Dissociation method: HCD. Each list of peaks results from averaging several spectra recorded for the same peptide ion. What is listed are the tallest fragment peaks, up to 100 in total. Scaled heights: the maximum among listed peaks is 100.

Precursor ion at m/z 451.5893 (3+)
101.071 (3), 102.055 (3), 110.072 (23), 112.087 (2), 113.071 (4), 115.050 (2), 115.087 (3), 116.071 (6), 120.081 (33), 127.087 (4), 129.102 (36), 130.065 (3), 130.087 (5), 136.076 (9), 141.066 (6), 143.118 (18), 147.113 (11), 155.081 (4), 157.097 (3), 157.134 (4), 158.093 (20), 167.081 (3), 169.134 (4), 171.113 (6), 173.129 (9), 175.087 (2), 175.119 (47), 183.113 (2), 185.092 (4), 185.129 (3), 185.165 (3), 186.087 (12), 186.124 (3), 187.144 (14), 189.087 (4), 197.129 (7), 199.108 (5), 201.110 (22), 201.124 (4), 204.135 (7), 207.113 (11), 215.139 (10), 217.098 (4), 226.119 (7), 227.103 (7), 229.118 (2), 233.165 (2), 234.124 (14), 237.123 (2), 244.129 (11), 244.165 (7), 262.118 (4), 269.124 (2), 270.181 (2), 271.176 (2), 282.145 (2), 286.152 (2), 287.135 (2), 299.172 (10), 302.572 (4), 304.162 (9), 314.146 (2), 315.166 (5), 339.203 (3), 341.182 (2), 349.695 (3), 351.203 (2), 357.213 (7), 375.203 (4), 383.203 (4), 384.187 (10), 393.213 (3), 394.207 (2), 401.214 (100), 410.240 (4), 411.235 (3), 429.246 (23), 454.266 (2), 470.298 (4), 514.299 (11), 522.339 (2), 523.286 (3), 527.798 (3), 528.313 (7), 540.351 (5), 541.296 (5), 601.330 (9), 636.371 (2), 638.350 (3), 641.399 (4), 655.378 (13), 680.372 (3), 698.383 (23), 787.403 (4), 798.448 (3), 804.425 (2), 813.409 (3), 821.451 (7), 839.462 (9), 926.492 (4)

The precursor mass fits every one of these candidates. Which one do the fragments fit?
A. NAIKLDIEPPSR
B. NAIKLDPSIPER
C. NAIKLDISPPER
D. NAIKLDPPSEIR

Choose B, NAIKLDPSIPER.

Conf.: 99%
Fragment annotation:
ion	m/z
Imm-E	102.06
Imm-R-NH3	112.09
internal PS-CO	157.10
internal AI-CO	157.13
a2	158.09
internal PS-H2O	167.08
internal SI-CO	173.13
y1	175.12
internal SI-H2O	183.11
internal PS	185.09
internal AI	185.13
b2	186.09
internal PE-CO	199.11
y3(2+)	201.11
internal SI	201.12
internal PE	227.10
internal LD	229.12
a3	271.18
b3-NH3	282.15
y2-H2O	286.15
y2-NH3	287.14
b3	299.17
y2	304.16
y6-NH3(2+)	341.18
y6(2+)	349.70
internal KLD	357.21
y3-H2O	383.20
y3-NH3	384.19
y3	401.21
b4-NH3	410.24
internal KLDP	454.27
internal IKLD	470.30
y4	514.30
b5-H2O	522.34
y9(2+)	527.80
b5	540.35
y5	601.33
b6-NH3	638.35
b6	655.38
y6-H2O	680.37
y6	698.38
y7	813.41
b8-H2O	821.45
b8	839.46
y8	926.49